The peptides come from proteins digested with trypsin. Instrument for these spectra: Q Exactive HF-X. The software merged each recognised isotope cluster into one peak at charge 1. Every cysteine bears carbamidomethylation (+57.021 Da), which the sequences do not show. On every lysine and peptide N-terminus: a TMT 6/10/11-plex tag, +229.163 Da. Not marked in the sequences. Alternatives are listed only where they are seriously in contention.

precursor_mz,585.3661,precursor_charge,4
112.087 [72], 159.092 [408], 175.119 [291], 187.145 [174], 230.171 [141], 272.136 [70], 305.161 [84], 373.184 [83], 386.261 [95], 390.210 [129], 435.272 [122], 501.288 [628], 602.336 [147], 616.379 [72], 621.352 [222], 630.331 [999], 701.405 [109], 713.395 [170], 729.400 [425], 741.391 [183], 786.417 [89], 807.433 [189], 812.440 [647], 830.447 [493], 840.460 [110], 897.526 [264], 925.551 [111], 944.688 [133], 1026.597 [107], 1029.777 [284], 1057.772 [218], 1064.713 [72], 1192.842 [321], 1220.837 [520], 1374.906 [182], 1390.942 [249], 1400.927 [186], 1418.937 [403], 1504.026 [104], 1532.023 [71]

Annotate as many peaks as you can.
- y1, 175.119
- y3, 435.272
- y4, 621.352
- y5, 807.433
- b2, 944.688
- b3, 1057.772
- b4, 1220.837
- b6, 1418.937
- b7, 1532.023
- y2-NH3, 305.161
- b6-H2O, 1400.927
- a3, 1029.777
- a4, 1192.842
- a6, 1390.942
- a7, 1504.026
- immonium R-NH3, 112.087
- immonium W, 159.092
- intact tag, 230.171

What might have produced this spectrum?
1. KKIYPTIWWLFR | very high

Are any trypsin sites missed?
It contains 2, located after K1 and K2.